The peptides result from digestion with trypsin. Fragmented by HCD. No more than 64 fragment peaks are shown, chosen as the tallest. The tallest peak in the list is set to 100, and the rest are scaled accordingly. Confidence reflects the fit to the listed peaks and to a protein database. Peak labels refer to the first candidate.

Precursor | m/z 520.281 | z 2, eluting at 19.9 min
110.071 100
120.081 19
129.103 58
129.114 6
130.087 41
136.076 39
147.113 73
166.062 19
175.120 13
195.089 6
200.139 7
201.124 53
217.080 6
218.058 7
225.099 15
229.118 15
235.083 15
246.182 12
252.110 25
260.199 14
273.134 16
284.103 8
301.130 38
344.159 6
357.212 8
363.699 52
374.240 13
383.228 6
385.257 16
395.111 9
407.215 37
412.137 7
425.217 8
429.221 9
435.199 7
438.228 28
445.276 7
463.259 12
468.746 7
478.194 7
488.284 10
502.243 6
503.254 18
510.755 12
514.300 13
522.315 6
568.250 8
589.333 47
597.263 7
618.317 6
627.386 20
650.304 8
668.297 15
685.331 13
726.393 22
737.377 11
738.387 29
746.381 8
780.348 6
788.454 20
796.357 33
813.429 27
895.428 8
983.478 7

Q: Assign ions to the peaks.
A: y1 +K (147.11) | y2 +I (260.20) | y3 +N (374.24) | y7 (788.45) | y8++ +H (463.26) | b2 +NH (252.11) | y1-H2O (129.10) | y1-NH3 (130.09) | y3-NH3 (357.21) | b2-NH3 (235.08) | imm H (110.07)

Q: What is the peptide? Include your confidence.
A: NHSDVLNIK 98%

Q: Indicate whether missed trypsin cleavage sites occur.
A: No missed cleavages.

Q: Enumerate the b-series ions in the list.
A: b2.

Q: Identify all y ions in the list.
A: y1, y2, y3, y7 and y8.

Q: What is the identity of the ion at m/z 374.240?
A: m/z 374.240 represents y3, namely the last 3 residues (NIK), charge 1+.